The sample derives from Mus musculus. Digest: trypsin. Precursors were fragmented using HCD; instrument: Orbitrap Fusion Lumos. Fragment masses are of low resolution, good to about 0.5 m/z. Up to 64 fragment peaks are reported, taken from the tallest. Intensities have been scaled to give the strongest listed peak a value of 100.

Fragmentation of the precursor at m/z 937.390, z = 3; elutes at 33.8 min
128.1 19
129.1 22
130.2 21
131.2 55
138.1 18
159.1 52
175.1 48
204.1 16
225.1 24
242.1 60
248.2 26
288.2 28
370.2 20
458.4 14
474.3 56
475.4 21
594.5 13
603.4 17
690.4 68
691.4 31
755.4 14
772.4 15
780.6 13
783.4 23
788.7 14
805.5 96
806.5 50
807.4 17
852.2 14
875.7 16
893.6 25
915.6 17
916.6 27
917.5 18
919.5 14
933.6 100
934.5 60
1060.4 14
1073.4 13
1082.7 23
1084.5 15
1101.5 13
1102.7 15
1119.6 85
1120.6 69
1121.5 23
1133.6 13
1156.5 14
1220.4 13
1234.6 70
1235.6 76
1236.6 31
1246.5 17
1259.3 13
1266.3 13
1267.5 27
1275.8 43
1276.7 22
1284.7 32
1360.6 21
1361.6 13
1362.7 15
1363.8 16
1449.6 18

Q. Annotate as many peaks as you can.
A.
ion	m/z
y1 +R	175.1
y2 +I	288.2
y3 +W	474.3
y4 +E	603.4
y5 +S	690.4
y6 +D	805.5
y7 +Q	933.6
y8 +W	1119.6
y9 +D	1234.6
y10 +Q	1362.7
y11 +S	1449.6
y19²⁺	1156.5
b2 +LQ	242.1
b3 +Q	370.2
b6 +EFH	783.4
b10	1133.6
b14²⁺	788.7
y8-H2O	1101.5
b2-NH3	225.1
a6	755.4
Imm-W	159.1
y3 isotope	475.4
y5 isotope	691.4
y6 isotope	806.5
y7 isotope	934.5
y8 isotope	1120.6
y10 isotope	1363.8

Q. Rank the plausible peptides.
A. LQQEFHCCGSNNSQDWQDSEWIR, 99%

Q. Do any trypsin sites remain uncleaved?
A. None present.